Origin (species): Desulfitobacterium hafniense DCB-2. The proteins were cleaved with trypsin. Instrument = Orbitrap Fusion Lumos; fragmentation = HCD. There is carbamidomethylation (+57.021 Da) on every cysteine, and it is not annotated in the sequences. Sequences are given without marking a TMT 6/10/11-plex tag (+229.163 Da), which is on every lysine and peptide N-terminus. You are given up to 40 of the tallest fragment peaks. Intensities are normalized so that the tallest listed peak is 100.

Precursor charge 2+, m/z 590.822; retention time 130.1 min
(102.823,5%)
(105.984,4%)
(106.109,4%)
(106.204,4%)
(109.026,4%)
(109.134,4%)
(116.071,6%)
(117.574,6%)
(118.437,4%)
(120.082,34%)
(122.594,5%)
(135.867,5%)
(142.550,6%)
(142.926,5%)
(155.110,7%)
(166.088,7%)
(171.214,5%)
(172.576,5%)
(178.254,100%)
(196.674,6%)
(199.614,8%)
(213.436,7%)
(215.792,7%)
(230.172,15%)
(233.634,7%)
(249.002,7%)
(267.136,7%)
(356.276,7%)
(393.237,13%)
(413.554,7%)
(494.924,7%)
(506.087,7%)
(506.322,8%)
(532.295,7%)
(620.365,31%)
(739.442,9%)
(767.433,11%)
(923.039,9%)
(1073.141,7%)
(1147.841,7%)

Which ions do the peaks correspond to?
m/z 120.082: immonium F
m/z 166.088: y1
m/z 230.172: tag ion
m/z 267.136: y2
m/z 393.237: b1
m/z 506.322: b2
m/z 620.365: b3
m/z 739.442: a4
m/z 767.433: b4

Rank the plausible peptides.
YLNFFTF
Probability: 0.99